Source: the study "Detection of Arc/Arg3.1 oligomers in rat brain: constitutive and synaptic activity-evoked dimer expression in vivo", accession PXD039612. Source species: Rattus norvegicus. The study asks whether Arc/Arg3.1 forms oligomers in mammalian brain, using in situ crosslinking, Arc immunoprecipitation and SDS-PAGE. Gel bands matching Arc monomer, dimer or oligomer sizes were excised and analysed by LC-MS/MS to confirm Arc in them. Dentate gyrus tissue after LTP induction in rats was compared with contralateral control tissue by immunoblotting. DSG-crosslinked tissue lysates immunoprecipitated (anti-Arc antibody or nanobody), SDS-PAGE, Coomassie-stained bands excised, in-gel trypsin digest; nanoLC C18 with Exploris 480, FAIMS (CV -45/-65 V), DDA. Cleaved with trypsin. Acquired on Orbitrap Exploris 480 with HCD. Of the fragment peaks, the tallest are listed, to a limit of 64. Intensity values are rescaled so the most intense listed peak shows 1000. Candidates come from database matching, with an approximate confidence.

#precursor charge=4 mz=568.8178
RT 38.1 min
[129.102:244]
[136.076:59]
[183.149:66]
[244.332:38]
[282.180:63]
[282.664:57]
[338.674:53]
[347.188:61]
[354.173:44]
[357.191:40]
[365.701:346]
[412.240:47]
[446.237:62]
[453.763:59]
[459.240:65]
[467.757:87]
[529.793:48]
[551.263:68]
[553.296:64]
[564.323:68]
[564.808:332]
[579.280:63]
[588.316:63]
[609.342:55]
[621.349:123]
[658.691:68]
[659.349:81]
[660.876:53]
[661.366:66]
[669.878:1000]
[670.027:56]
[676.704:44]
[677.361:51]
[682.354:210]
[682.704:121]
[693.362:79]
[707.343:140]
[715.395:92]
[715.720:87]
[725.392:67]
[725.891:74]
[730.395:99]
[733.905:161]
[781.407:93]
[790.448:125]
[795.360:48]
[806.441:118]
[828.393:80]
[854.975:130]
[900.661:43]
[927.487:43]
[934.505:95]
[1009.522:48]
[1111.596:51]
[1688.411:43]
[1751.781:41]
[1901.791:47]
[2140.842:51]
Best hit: KVAAGHELQPLAIVDQRPSSR (0.99)
Modified residues: none
Calculated mass: 2271.2448 Da
Error: -1.2 ppm
Backbone bonds with an ion: 10 of 20
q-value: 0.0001
Protein's organism: Rattus norvegicus
Precursor neutral mass: 2271.242 Da
Peak identities: 446.237 is y4, 730.395 is y6, 365.701 is y6++, 564.808 is y10++, 621.349 is y11++, 669.878 is y12++, 733.905 is y13++, 790.448 is y14++, 854.975 is y15++, 658.691 is y18+++, 715.395 is y20+++, 564.323 is b6, 282.664 is b6++, 693.362 is b7, 347.188 is b7++, 806.441 is b8, 934.505 is b9, 467.757 is b9++, 357.191 is y6-NH3++, 828.393 is y7-NH3, 1111.596 is y10-NH3, 660.876 is y12-H2O++, 661.366 is y12-NH3++, 725.392 is y13-NH3++, 282.180 is b3-NH3, 338.674 is b7-NH3++, 459.240 is b9-NH3++, 725.891 is y13-NH3++ 13C